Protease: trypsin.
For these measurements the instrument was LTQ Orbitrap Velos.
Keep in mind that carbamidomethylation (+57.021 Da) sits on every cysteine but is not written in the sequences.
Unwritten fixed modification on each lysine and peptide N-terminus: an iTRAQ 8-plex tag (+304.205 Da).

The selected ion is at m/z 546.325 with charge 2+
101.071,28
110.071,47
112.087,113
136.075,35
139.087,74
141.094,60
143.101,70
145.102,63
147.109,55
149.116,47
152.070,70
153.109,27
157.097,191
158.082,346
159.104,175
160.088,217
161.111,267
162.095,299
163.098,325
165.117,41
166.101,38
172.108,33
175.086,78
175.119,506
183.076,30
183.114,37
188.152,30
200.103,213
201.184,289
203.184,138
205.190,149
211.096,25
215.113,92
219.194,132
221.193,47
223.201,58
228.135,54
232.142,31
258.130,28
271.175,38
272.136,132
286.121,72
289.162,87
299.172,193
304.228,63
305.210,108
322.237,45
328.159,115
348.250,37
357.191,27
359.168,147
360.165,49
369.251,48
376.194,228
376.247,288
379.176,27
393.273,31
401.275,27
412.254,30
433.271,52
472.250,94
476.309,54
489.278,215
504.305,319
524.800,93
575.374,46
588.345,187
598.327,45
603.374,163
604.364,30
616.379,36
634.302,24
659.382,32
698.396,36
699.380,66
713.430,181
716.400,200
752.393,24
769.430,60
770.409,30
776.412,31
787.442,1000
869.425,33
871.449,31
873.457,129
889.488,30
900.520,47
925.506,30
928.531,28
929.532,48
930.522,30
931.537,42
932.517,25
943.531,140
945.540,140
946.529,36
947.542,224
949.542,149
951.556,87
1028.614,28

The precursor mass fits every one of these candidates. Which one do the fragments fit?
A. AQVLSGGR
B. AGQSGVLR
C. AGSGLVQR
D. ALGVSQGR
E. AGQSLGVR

A fits best. Looking at matched b and y ions, we get 10 for A, 5 for B, 5 for C, 4 for D and 5 for E.

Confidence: 99%
Annotation:
y_1: 175.119
b_2: 504.305
b_1: 376.247
y_4: 376.194
y_5: 489.278
y_7: 716.400
y_6: 588.345
b_3: 603.374
y_4-NH3: 359.168
y_3-NH3: 272.136
immonium R-NH3: 112.087
cleaved tag: 305.210
y_5-NH3: 472.250
y_2-NH3: 215.113
y_3: 289.162
y_7-NH3: 699.380
a_2: 476.309
b_7-NH3: 900.520
a_3: 575.374
a_1: 348.250
y_7-H2O: 698.396
y_2: 232.142
immonium Q: 101.071